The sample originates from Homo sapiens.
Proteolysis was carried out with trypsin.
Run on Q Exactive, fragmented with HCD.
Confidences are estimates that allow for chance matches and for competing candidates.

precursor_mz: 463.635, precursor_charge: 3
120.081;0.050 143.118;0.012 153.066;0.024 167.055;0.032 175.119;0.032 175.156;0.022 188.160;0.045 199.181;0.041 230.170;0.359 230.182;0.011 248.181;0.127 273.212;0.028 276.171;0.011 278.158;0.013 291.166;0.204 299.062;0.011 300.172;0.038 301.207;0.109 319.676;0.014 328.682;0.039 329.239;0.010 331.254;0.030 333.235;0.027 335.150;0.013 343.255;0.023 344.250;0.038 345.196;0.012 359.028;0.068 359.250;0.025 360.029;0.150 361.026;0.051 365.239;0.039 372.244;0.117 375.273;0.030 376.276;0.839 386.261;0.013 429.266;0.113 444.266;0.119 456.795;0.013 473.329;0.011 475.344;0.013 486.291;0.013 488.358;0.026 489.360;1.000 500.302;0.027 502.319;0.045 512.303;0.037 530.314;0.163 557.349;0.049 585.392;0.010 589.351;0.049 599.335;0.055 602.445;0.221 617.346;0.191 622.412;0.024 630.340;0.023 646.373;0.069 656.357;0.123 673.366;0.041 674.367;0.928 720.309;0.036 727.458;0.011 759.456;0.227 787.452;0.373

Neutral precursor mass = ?
Subtract 1.00728 from the m/z and multiply the result by 3: 1387.883 Da.

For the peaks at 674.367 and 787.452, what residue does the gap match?
The spacing comes out at 113.085. That corresponds to leucine or isoleucine (L/I), residue mass 113.084.

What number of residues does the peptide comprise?
It contains 10 residues.

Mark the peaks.
376.28 is y1 | 489.36 is y2 | 602.45 is y3 | 301.21 is b1 | 372.24 is b2 | 429.27 is b3 | 530.31 is b4 | 617.35 is b5 | 674.37 is b6 | 787.45 is b7 | 359.25 is y1-NH3 | 512.30 is b4-H2O | 599.34 is b5-H2O | 656.36 is b6-H2O | 273.21 is a1 | 344.25 is a2 | 502.32 is a4 | 589.35 is a5 | 646.37 is a6 | 759.46 is a7 | 230.17 is intact tag

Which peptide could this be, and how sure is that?
[TMT6plex]-AAGTSGLILK[TMT6plex], firm, 99%

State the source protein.
Inositol-trisphosphate 3-kinase A (ITPKA, P23677), residues 200 to 209.

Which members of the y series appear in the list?
y1, y2 and y3.

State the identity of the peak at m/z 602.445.
Assignment for m/z 602.445: y3, i.e. the last 3 residues (ILK), charge 1+.

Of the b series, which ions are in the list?
b1, b2, b3, b4, b5, b6 and b7.